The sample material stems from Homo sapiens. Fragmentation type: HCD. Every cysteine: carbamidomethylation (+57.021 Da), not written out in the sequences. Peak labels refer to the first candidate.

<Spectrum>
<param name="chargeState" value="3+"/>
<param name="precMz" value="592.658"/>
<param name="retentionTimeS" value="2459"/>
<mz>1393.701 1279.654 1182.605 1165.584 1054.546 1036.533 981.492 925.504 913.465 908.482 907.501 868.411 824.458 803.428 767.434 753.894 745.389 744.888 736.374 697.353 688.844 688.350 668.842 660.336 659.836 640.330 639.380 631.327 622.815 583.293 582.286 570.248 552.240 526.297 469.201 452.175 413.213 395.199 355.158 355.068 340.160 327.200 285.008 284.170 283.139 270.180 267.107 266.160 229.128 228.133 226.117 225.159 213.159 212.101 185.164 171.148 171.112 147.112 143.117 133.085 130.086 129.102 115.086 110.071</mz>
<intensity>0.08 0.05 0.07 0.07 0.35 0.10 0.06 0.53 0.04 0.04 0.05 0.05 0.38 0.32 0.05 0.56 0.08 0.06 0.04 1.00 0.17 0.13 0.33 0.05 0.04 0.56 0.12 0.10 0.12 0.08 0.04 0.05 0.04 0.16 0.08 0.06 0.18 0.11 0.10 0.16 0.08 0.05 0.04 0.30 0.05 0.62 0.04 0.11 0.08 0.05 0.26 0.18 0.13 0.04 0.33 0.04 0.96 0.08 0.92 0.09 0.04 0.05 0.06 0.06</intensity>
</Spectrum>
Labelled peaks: 147.11 [y1]; 284.17 [y2]; 413.21 [y3]; 526.30 [y4]; 639.38 [y5]; 767.43 [y6]; 824.46 [y7]; 925.50 [y8]; 1054.55 [y9]; 1182.61 [y10]; 1279.65 [y11]; 640.33 [y11++]; 668.84 [y12++]; 1393.70 [y13]; 697.35 [y13++]; 753.89 [y14++]; 803.43 [y15++]; 171.11 [b2]; 270.18 [b3]; 129.10 [y1-H2O]; 130.09 [y1-NH3]; 266.16 [y2-H2O]; 395.20 [y3-H2O]; 907.50 [y8-H2O]; 908.48 [y8-NH3]; 1036.53 [y9-H2O]; 1165.58 [y10-NH3]; 583.29 [y10-NH3++]; 631.33 [y11-H2O++]; 659.84 [y12-H2O++]; 688.35 [y13-H2O++]; 688.84 [y13-NH3++]; 744.89 [y14-H2O++]; 745.39 [y14-NH3++]; 143.12 [a2]; 185.16 [int VL-CO]; 212.10 [int GGP]; 213.16 [int VL]; 226.12 [int PQ]; 228.13 [int LGG]; 267.11 [int EH]; 283.14 [int GPQ]; 327.20 [int VLGG]; 340.16 [int GGPQ]; 355.16 [int PQE]; 110.07 [imm(H)]; 660.34 [y12-H2O++ iso1]
Likeliest peptide: AVVLGGPQETGQLLEHK
Est. probability: 0.99
Molecular formula: C78H130N22O25
Explained intensity: 89%
Source protein: Aldehyde dehydrogenase family 3 member B2 (ALDH3B2, P48448)
Taxon: Homo sapiens
Measured neutral mass: 1774.952 Da
Order taken from the database: A1-V2